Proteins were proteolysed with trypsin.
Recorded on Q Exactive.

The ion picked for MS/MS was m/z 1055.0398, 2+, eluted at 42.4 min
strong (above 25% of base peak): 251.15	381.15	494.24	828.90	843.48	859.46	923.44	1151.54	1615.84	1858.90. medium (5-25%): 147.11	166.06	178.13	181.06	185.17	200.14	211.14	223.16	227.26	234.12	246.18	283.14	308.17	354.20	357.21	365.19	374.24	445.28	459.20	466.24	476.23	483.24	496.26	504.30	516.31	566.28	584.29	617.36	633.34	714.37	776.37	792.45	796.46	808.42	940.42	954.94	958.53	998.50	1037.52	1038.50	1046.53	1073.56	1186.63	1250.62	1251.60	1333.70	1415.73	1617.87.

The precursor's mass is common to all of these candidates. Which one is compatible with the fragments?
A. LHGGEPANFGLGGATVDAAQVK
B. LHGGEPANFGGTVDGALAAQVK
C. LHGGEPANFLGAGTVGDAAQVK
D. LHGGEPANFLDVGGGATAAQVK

Answer: D (LHGGEPANFLDVGGGATAAQVK).

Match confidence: very high, 99%
Fragment annotation:
494.24 b5
251.15 b2
1615.84 y17
859.46 y10
1858.90 y20
1151.54 b11
923.44 b9
381.15 int(HGGE)
246.18 y2
1073.56 y12
445.28 y4
1046.53 p-NH3++
1186.63 y13
958.53 y11
374.24 y3
223.16 a2
776.37 b8
998.50 y21++
1250.62 b12
466.24 a5
1333.70 y14
617.36 y6
808.42 y17++
516.31 y5
283.14 int(PAN)
308.17 b3
365.19 b4
147.11 y1
357.21 y3-NH3
476.23 b5-H2O